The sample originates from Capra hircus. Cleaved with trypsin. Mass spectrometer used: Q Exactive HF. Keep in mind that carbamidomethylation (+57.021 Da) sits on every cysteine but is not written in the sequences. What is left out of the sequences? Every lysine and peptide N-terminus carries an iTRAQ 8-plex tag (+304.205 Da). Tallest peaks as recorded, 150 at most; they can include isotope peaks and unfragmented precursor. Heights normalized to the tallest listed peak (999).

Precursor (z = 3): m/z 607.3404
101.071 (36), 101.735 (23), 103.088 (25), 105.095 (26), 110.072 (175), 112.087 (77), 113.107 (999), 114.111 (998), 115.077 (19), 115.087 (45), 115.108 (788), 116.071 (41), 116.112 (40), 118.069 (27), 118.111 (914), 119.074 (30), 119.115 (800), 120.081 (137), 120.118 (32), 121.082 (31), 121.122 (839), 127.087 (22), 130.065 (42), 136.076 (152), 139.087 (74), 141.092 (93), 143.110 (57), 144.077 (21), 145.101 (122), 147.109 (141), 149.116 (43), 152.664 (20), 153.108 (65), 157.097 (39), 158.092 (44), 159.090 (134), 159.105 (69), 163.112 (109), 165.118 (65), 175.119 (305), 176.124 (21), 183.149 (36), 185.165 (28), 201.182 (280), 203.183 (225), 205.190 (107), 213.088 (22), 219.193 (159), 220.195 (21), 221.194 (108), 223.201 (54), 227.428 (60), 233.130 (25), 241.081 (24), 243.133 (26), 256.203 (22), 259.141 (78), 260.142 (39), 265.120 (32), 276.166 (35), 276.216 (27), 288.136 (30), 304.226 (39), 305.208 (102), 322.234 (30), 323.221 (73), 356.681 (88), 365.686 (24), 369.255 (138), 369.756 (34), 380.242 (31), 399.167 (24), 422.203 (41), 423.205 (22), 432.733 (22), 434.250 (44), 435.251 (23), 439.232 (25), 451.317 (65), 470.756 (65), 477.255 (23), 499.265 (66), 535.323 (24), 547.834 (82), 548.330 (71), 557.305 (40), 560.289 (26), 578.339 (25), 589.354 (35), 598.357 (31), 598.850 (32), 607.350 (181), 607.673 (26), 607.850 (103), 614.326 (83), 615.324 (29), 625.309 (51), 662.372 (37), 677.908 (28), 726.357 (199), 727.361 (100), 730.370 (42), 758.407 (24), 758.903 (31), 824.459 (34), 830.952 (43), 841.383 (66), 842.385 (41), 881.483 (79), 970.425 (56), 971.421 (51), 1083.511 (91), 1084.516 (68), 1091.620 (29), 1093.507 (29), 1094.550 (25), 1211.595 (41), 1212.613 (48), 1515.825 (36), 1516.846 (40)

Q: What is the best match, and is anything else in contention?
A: KLEDTWYTR (0.99)

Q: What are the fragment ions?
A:
113.107: reporter ion
114.111: reporter ion
118.111: reporter ion
121.122: reporter ion
119.115: reporter ion
115.108: reporter ion
175.119: y1
726.357: y5
136.076: imm. Y
159.090: imm. W
727.361: y5 iso1
1083.511: y8
547.834: b4++
259.141: y2-NH3
112.087: imm. R-NH3
1084.516: y8 iso1
841.383: y6
970.425: y7
625.309: y4
971.421: y7 iso1
158.092: y1-NH3
842.385: y6 iso1
422.203: y3-NH3
116.112: reporter ion
276.166: y2
589.354: b5-H2O++
120.118: reporter ion
598.357: b5++
439.232: y3
423.205: y3-NH3 iso1
176.124: y1 iso1

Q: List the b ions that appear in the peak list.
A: b4 and b5.

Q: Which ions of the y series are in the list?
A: y1, y2, y3, y4, y5, y6, y7 and y8.

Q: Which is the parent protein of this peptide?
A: Anoctamin (ANO10, A0A452EB09), residues 181 to 189.

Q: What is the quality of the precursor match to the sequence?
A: The calculated value is m/z 607.3436, and the resulting error is -5.3 ppm.